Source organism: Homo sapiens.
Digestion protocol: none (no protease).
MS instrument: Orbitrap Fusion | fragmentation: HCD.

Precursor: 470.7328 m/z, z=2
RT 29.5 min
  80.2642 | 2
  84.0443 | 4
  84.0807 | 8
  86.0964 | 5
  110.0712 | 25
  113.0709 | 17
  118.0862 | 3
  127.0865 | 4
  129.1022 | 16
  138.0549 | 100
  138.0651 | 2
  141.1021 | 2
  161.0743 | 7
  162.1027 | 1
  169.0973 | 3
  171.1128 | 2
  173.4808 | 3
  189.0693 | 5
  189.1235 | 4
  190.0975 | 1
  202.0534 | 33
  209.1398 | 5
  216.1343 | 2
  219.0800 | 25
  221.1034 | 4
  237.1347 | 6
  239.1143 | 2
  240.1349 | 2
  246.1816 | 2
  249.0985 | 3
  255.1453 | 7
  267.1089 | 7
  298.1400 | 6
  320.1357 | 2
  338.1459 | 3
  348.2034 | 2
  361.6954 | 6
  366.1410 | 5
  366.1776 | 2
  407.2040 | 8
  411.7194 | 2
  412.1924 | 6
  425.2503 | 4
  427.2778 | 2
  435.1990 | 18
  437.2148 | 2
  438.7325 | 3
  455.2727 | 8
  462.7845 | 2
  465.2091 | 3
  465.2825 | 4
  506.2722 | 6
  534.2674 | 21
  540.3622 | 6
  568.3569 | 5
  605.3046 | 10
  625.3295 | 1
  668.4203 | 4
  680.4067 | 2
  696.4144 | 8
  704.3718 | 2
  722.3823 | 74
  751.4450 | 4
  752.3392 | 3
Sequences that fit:
#1 AM(+15.99)PAEHVAV (99%)
Modified residues: oxidation on M2
Calculated monoisotopic mass: 939.4484 Da
Precursor error: +2.8 ppm
Cleavages seen: 5 of 8
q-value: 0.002
Taxon: Homo sapiens
Neutral mass: 939.451 Da
Stretches of unproven order: A1-M2, A4-E5, H6-V7
Identified fragments: 118.0862 -> y1 | 189.1235 -> y2 | 425.2503 -> y4 | 625.3295 -> y6 | 722.3823 -> y7 | 361.6954 -> y7++ | 219.0800 -> b2 | 752.3392 -> b7 | 412.1924 -> b8++ | 171.1128 -> y2-H2O | 704.3718 -> y7-H2O | 438.7325 -> p-CH4SO++ | 298.1400 -> int. PAE | 320.1357 -> int. AEH-H2O | 338.1459 -> int. AEH | 366.1776 -> int. EHV | 435.1990 -> int. PAEH | 437.2148 -> int. AEHV | 534.2674 -> int. PAEHV | 605.3046 -> int. PAEHVA | 84.0443 -> imm(E-H2O) | 110.0712 -> imm(H)